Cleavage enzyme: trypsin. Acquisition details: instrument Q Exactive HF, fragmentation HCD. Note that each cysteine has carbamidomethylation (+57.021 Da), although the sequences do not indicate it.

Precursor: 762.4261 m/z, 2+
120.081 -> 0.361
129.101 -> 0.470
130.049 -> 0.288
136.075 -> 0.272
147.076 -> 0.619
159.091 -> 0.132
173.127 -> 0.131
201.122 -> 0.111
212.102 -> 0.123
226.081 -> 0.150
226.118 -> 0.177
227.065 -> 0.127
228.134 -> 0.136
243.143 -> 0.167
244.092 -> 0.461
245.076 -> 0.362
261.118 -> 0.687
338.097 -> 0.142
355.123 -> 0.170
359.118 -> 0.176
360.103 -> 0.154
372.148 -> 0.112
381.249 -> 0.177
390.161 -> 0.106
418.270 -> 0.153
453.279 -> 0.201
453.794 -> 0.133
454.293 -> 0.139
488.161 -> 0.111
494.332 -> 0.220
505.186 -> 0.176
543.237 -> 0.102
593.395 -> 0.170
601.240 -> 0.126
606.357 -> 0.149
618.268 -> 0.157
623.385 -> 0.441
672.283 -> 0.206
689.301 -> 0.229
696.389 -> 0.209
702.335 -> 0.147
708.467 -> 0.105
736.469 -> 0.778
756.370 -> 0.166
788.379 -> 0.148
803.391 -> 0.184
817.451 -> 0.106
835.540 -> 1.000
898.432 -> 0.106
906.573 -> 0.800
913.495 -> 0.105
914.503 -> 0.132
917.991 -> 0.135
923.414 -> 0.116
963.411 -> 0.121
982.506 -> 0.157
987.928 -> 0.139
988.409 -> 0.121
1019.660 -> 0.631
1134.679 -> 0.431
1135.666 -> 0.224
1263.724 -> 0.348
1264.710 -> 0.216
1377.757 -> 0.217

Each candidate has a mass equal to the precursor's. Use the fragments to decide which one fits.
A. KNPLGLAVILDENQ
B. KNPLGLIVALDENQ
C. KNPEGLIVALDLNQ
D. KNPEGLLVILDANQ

It's B: KNPLGLIVALDENQ.

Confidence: 99%
Matched peaks: y1 = 147.08 | y2 = 261.12 | y3 = 390.16 | y4 = 505.19 | y5 = 618.27 | y6 = 689.30 | y7 = 788.38 | b2 = 243.14 | b4 = 453.28 | b6 = 623.39 | b7 = 736.47 | b8 = 835.54 | b8 2+ = 418.27 | b9 = 906.57 | b9 2+ = 453.79 | b10 = 1019.66 | b11 = 1134.68 | b12 = 1263.72 | b13 = 1377.76 | y1-NH3 = 130.05 | y2-NH3 = 244.09 | y3-H2O = 372.15 | y4-NH3 = 488.16 | y5-NH3 = 601.24 | y6-NH3 = 672.28 | b2-NH3 = 226.12 | b6-NH3 = 606.36 | NP internal = 212.10 | DE-H2O internal = 227.07 | DE internal = 245.08 | DEN internal = 359.12 | PLGL internal = 381.25 | PLGLI internal = 494.33 | PLGLIV internal = 593.40 | b9 2+ iso1 = 454.29